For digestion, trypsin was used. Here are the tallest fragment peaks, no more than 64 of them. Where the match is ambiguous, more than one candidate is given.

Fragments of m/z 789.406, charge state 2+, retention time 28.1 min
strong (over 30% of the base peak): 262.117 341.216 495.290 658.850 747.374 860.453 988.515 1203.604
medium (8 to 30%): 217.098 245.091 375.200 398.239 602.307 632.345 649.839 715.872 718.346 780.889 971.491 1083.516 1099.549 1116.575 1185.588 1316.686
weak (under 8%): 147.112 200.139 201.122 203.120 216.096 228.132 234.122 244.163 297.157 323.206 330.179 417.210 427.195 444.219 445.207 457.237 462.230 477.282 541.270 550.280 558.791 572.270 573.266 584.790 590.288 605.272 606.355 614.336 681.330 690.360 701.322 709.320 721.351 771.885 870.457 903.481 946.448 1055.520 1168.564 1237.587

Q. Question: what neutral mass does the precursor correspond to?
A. From (m/z − 1.00728) × 2 we get 1576.797 Da.

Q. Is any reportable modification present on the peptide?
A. No modification to report.

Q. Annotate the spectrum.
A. 147.11 y(1)+ +K; 244.16 y(2)+ +P; 341.22 y(3)+ +P; 398.24 y(4)+ +G; 495.29 y(5)+ +P; 632.35 y(6)+ +H; 747.37 y(7)+ +D; 860.45 y(8)+ +I; 988.52 y(9)+ +Q; 1116.58 y(10)+ +Q; 558.79 y(10)++; 1203.60 y(11)+ +S; 602.31 y(11)++; 1316.69 y(12)+ +L; 658.85 y(12)++; 715.87 y(13)++ +N; 262.12 b(2)+ +FN; 375.20 b(3)+ +L; 462.23 b(4)+ +S; 590.29 b(5)+ +Q; 718.35 b(6)+ +Q; 946.45 b(8)+ +ID; 1083.52 b(9)+ +H; 1237.59 b(11)+ +PG; 323.21 y(3)-H2O+; 971.49 y(9)-NH3+; 1099.55 y(10)-NH3+; 550.28 y(10)-NH3++; 1185.59 y(11)-H2O+; 649.84 y(12)-H2O++; 245.09 b(2)-NH3+; 444.22 b(4)-H2O+; 445.21 b(4)-NH3+; 573.27 b(5)-NH3+; 701.32 b(6)-NH3+; 234.12 a(2)+; 1055.52 a(9)+; 780.89 precursor-NH3++; 200.14 int NL-CO; 201.12 int LS; 216.10 int SQ; 228.13 int NL; 457.24 int LSQQ

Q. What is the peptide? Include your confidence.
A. FNLSQQIDHPGPPK (confidence 99%)

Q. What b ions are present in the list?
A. b2, b3, b4, b5, b6, b8, b9 and b11.

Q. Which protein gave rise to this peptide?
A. UTP:RNA uridylyltransferase 1 (URT1, O64642), residues 304 to 317 (other genes whose proteins hold it: 3).